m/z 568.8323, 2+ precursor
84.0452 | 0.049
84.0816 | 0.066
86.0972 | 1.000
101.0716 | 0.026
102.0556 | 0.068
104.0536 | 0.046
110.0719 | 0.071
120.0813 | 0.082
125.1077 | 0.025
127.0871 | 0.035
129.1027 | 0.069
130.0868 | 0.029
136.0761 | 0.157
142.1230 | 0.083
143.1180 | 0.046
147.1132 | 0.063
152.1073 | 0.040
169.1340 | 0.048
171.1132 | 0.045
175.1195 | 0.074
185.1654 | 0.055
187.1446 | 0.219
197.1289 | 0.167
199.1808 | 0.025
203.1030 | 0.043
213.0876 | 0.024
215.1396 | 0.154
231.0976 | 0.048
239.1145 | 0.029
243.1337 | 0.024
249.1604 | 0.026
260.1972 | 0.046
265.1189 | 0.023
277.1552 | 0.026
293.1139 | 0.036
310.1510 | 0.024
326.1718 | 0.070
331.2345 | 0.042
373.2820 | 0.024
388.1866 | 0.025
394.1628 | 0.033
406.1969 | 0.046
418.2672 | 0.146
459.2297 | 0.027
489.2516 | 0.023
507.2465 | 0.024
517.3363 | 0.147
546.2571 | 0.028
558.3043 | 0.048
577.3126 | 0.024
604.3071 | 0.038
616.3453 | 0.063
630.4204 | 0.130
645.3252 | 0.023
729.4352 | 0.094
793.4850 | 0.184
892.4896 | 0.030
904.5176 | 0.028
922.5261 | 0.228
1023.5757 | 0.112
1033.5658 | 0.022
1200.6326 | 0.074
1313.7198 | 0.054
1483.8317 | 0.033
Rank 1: LTEYIVSALK
Reliability: near certain
Alternatives: -
PTMs: none | Explained intensity: 72% | Bond coverage: 9 of 9 | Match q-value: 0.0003 | Species: Enterobacter cloacae | Neutral mass: 1135.650 Da | Stretches of unproven order: none
Ion assignments: [(147.1132, "y1"), (260.1972, "y2"), (331.2345, "y3"), (418.2672, "y4"), (517.3363, "y5"), (630.4204, "y6"), (793.4850, "y7"), (922.5261, "y8"), (1023.5757, "y9"), (215.1396, "b2"), (507.2465, "b4"), (129.1027, "y1-H2O"), (130.0868, "y1-NH3"), (904.5176, "y8-H2O"), (197.1289, "b2-H2O"), (326.1718, "b3-H2O"), (187.1446, "a2"), (203.1030, "internal-TE-CO"), (213.0876, "internal-TE-H2O"), (231.0976, "internal-TE"), (249.1604, "internal-YI-CO"), (265.1189, "internal-EY-CO"), (277.1552, "internal-YI"), (293.1139, "internal-EY"), (388.1866, "internal-EYI-H2O"), (394.1628, "internal-TEY"), (406.1969, "internal-EYI"), (84.0452, "imm. E-H2O"), (84.0816, "imm. K-NH3"), (86.0972, "imm. L/I"), (102.0556, "imm. E"), (136.0761, "imm. Y")]

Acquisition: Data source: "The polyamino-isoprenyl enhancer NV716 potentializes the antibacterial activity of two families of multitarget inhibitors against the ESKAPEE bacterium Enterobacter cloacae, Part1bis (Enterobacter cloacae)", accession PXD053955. The sample originates from Enterobacter cloacae. Conditions of this sample: strain: ATCC 23355; material: cell lysate; extract: streptavidin enrichment of click-labelled proteins. Protease for the digest: trypsin. The experiment used Q Exactive Plus as its mass spectrometer. Where isotope peaks gave a fragment's charge, it was converted to its singly charged m/z.